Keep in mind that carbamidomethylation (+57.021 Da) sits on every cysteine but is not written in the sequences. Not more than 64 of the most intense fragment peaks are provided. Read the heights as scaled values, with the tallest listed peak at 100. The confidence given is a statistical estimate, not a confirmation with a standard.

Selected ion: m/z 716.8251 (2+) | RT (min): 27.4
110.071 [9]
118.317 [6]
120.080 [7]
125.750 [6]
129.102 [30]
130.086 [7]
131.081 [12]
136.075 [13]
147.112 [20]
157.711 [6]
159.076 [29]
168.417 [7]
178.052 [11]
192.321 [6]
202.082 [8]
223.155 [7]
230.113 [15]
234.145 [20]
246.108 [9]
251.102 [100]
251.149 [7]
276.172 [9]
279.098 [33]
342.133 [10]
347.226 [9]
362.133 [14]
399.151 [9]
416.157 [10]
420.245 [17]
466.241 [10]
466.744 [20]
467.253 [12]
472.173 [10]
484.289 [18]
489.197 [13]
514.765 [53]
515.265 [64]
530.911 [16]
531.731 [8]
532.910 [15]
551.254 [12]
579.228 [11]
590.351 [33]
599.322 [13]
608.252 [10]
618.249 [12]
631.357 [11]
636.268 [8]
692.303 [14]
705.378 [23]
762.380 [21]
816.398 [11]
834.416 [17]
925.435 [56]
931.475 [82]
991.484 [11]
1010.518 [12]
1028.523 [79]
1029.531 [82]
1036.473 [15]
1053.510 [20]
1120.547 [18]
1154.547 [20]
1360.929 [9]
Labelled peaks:
147.112,y1
234.145,y2
347.226,y3
484.289,y4
599.322,y5
762.380,y6
925.435,y7
1053.510,y8
1154.547,y9
279.098,b2
129.102,y1-H2O
130.086,y1-NH3
467.253,y4-NH3
1036.473,y8-NH3
362.133,b3-H2O
251.102,a2
416.157,int YDH
110.071,Imm-H
136.075,Imm-Y
Peptide: DYTQYYDHISK
Chance of being right: 0.99
Also possible: -
Modifications: none
Monoisotopic mass: 1431.6307 Da
Error: +3.5 ppm
Matched intensity: 34%
Cleavages seen: 9 of 10
Protein match: Translation initiation factor eIF2 assembly protein (CDC123, O75794)
Position in protein: 194-204
Protein's organism: Homo sapiens
Residues the ladder does not order: D1-Y2

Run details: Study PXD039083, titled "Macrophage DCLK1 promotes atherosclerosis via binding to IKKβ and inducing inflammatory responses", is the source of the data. Source organism: Homo sapiens. Digestion protease: trypsin. Mass spectrometer: Q Exactive Plus. Fragmentation method: HCD.